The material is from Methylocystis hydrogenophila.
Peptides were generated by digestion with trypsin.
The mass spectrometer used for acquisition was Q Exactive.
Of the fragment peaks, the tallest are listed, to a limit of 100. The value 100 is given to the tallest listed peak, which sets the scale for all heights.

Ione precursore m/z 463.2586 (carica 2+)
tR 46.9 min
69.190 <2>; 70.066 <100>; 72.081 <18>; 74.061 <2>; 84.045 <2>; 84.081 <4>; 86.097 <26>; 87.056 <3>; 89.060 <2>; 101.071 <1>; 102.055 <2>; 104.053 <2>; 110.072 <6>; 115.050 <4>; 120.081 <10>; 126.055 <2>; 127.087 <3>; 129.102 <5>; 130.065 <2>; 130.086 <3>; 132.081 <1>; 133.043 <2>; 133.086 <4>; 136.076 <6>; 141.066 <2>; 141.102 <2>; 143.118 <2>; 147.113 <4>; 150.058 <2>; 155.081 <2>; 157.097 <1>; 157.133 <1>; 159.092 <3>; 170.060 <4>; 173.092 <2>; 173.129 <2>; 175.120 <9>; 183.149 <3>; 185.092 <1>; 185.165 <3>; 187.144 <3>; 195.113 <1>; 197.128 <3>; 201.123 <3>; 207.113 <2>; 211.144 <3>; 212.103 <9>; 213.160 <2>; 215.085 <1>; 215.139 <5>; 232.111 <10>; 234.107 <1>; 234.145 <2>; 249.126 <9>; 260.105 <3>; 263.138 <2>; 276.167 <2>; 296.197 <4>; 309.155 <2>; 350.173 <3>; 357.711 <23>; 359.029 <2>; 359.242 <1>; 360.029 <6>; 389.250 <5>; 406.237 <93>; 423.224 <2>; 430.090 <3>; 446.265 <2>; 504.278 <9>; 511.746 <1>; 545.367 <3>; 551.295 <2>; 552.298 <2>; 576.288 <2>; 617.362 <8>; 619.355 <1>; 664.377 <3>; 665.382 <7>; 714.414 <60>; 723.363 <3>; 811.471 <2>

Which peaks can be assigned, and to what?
[(175.12, "y1"), (276.17, "y2"), (389.25, "y3"), (504.28, "y4"), (617.36, "y5"), (714.41, "y6"), (357.71, "y6^2+"), (811.47, "y7"), (406.24, "y7^2+"), (115.05, "b2"), (212.10, "b3"), (309.16, "b4"), (87.06, "a2"), (127.09, "int(GP-CO)"), (155.08, "int(GP)"), (183.15, "int(PI-CO)"), (187.14, "int(LT-CO)"), (195.11, "int(PP)"), (197.13, "int(LT-H2O)"), (211.14, "int(PI)"), (215.14, "int(LT)"), (423.22, "int(PPID)"), (70.07, "imm P"), (74.06, "imm T"), (86.10, "imm L/I")]

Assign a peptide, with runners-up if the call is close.
GGPPIDLTR (confidence 99%)